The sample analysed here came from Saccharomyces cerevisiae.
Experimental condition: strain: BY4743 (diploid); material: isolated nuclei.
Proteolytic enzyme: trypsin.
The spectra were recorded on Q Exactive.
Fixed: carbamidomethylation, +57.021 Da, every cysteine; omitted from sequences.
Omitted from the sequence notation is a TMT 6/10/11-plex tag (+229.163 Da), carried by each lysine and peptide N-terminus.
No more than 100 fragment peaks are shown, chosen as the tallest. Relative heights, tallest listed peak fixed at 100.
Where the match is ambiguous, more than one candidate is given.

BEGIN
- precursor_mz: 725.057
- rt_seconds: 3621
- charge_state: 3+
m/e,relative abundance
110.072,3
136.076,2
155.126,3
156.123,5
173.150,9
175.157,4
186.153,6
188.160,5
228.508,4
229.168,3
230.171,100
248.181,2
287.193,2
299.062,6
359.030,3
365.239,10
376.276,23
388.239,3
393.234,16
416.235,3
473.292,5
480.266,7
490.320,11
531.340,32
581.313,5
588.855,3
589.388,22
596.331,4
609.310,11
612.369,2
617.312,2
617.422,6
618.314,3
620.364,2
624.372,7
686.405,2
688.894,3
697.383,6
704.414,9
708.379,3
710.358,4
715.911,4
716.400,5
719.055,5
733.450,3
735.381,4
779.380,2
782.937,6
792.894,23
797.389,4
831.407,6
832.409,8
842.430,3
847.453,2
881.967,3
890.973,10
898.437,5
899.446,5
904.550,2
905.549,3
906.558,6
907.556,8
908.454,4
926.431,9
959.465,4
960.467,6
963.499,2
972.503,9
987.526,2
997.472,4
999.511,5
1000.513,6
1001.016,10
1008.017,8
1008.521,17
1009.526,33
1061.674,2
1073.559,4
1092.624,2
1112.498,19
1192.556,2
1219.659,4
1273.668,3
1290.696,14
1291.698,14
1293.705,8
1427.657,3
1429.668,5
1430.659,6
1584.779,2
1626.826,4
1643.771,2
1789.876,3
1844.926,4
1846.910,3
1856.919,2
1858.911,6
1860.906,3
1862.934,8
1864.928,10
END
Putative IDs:
#1 YSETSEADKDVNK	confident, 99%
Modifications: only the fixed ones
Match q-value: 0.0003
Protein match: Pescadillo homolog (NOP7, P53261)
Location: 525-537
Protein's organism: Saccharomyces cerevisiae
Neutral mass: 2172.149 Da
Assigned peaks: 230.17 is whole tag | 531.34 is y5^2+ | 792.89 is b10^2+ | 376.28 is y1 | 589.39 is y3 | 1112.50 is b8 | 393.23 is b1 | 490.32 is y2 | 609.31 is b3 | 365.24 is a1 | 890.97 is y12^2+ | 704.41 is y4 | 926.43 is b6 | 480.27 is b2 | 624.37 is y7^2+ | 782.94 is y10^2+ | 581.31 is a3 | 473.29 is y2-NH3 | 719.06 is precursor-H2O^3+ | 899.45 is b12^2+ | 898.44 is a6 | 797.39 is b5 | 735.38 is b9^2+ | 997.47 is b7 | 710.36 is b4 | 588.86 is y6^2+ | 688.89 is y8^2+ | 881.97 is y12-H2O^2+ | 842.43 is b11^2+ | 847.45 is y11^2+ | 779.38 is b5-H2O | 1061.67 is y5 | 686.41 is y4-H2O | 136.08 is immonium Y | 1584.78 is b10